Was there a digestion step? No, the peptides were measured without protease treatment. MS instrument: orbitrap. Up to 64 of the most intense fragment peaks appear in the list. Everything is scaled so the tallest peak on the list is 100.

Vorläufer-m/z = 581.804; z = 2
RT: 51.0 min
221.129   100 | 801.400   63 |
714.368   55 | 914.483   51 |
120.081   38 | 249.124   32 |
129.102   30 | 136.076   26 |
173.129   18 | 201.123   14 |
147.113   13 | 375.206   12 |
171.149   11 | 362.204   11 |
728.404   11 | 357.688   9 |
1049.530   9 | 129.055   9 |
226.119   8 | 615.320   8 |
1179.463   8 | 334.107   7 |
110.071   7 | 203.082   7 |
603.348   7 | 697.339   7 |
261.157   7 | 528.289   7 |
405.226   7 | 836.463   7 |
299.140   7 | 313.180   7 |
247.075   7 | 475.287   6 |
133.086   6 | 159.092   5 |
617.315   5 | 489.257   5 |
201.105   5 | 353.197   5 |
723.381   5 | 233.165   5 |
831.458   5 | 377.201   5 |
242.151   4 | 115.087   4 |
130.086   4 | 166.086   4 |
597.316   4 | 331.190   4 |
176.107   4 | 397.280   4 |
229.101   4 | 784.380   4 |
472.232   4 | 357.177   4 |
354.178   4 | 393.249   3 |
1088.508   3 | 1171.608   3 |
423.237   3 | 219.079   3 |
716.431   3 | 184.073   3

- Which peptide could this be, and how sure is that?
    TFISPQQRW [99%]

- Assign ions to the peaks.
  y(3) 489.257
y(4) 617.315
y(5) 714.368
y(5)²⁺ 357.688
y(6) 801.400
y(7) 914.483
b(2) 249.124
b(3) 362.204
y(3)-NH3 472.232
y(5)-NH3 697.339
y(6)-NH3 784.380
a(2) 221.129
internal-PQ 226.119
internal-PQQ 354.178
imm. F 120.081
imm. W 159.092
Probably mixed in: ISMDLQLTNK, 2+, precursor 581.81. Ions: y(1) 147.113, b(2) 201.123, y(2) 261.157, y(4) 475.287, y(5) 603.348, y(6) 716.431, y(7) 831.458, y(9) 1049.530